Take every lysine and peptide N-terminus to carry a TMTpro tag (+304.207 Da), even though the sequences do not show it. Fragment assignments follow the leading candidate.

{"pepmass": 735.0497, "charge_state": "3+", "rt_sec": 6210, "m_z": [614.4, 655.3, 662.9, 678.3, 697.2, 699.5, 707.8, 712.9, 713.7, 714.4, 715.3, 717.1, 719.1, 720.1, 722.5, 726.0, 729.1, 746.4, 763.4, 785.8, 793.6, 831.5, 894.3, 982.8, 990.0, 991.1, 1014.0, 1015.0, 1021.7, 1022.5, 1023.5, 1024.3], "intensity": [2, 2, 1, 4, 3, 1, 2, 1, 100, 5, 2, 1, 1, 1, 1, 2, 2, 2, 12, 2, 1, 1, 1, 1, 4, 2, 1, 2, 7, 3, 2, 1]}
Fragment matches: 678.3 y6, 763.4 b10 2+, 1015.0 b15 2+
ID: ALQEWILETDGVSLM(ox)R and a sodium ion in place of a proton (+21.982 Da), position not fixed by the fragments
Est. probability: 0.40
Other possibilities: something unlisted (0.60)

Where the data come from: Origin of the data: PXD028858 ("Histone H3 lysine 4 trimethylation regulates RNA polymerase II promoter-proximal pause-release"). The sample under study is from Mus musculus. Sample conditions: strain: E14 embryonic stem cells, DPY30-mAID; material: cells; extract: immunoprecipitate; mixed conditions: vehicle (DMSO) 0 h and auxin 8 h; anti-RNA polymerase II and IgG control pull-downs. Cleavage enzyme: trypsin. Which instrument and fragmentation? Orbitrap Fusion Lumos and CID. MS2 resolution: low (0.5 m/z tolerance).